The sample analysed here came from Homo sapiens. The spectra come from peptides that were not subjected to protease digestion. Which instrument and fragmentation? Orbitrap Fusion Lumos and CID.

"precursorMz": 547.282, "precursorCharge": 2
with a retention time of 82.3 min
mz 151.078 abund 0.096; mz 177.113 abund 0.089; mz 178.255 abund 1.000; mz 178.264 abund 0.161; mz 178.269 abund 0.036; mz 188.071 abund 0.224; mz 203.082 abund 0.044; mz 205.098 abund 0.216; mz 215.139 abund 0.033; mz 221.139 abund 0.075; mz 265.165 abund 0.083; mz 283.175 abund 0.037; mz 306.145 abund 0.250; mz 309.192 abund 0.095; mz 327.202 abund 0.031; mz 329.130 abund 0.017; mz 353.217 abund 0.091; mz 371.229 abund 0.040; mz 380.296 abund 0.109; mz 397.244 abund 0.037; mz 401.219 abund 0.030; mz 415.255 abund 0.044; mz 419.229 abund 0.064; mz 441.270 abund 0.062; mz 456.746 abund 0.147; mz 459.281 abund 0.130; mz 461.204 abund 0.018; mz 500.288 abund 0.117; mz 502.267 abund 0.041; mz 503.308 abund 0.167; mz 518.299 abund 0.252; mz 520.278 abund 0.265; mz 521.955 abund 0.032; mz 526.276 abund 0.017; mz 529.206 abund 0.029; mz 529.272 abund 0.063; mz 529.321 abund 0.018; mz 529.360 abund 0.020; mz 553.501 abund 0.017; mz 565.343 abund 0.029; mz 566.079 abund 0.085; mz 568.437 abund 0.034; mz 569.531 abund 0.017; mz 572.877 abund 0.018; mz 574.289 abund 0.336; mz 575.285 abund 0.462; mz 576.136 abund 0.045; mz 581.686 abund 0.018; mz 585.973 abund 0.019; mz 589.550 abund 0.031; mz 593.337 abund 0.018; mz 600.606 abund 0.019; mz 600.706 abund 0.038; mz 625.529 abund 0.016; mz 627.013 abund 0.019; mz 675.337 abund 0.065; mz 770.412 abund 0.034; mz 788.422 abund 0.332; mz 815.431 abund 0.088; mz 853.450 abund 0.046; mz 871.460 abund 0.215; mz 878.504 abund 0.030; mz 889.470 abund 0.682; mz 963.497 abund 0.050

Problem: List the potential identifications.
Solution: YPAEITLTW
Probability: 0.99

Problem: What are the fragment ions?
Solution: {"b8": 889.470, "b5": 574.289, "b7": 788.422, "y4": 520.278, "y2": 306.145, "y1": 205.098, "b8-18": 871.460, "y7-18": 815.431, "b6": 675.337, "y3": 419.229, "y4-18": 502.267, "b7-18": 770.412, "y3-18": 401.219, "b4": 461.204}